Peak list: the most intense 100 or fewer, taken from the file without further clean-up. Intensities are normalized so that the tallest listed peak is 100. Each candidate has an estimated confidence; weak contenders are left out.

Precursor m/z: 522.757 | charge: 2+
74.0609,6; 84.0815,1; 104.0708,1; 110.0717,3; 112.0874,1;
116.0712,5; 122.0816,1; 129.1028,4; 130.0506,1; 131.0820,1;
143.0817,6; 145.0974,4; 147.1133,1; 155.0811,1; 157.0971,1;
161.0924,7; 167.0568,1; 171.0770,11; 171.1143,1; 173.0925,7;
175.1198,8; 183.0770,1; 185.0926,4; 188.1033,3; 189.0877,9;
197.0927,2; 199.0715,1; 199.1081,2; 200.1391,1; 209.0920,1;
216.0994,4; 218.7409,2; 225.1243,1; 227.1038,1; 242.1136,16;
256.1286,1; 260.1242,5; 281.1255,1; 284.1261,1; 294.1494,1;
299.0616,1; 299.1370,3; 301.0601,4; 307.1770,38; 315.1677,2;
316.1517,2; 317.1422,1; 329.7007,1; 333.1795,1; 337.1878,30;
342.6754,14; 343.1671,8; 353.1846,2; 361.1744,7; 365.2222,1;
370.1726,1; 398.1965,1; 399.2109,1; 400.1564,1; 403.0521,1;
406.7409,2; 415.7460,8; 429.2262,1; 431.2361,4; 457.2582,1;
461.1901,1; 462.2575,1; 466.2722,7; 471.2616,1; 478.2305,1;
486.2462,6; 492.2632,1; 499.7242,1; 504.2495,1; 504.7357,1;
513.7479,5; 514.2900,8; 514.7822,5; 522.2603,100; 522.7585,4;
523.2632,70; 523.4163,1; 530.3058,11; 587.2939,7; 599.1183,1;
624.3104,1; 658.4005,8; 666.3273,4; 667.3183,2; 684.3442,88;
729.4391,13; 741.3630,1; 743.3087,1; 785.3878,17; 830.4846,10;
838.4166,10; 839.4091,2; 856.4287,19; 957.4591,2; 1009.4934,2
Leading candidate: STATPTSSHR - 0.99
Theoretical neutral mass: 1043.4996 Da | Cleavages seen: 7 of 9 | Protein match: Pro-neuregulin-2, membrane-bound isoform (NRG2, O14511) | Residues: 506-515 | Taxon: Homo sapiens | Observed mass: 1043.499 Da
Ions assigned: 74.0609: imm T | 110.0717: imm H | 112.0874: imm R-NH3 | 145.0974: int TA-CO | 155.0811: int TA-H2O | 161.0924: a2 | 171.0770: b2-H2O | 171.1143: int TP-CO | 173.0925: int TA | 175.1198: y1 | 189.0877: b2 | 199.1081: int TP | 242.1136: b3-H2O | 260.1242: b3 | 294.1494: y5²⁺ | 333.1795: a4 | 342.6754: y6²⁺ | 343.1671: b4-H2O | 361.1744: b4 | 399.2109: y3 | 486.2462: y4 | 513.7479: p-H2O²⁺ | 522.7585: p²⁺ | 587.2939: y5 | 666.3273: y6-H2O | 667.3183: y6-NH3 | 684.3442: y6 | 785.3878: y7 | 838.4166: y8-H2O | 839.4091: y8-NH3 | 856.4287: y8
Likely interfering peptide: NTTAKVQQR, charge 2, m/z 523.29; its peaks: 216.0994: b2 | 431.2361: y3 | 530.3058: y4 | 658.4005: y5 | 729.4391: y6 | 830.4846: y7

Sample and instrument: This sample is of Homo sapiens origin. Conditions of this sample: extract: MHC class I immunoprecipitated peptides. These are peptides measured without any protease digest. The peptides were measured on orbitrap.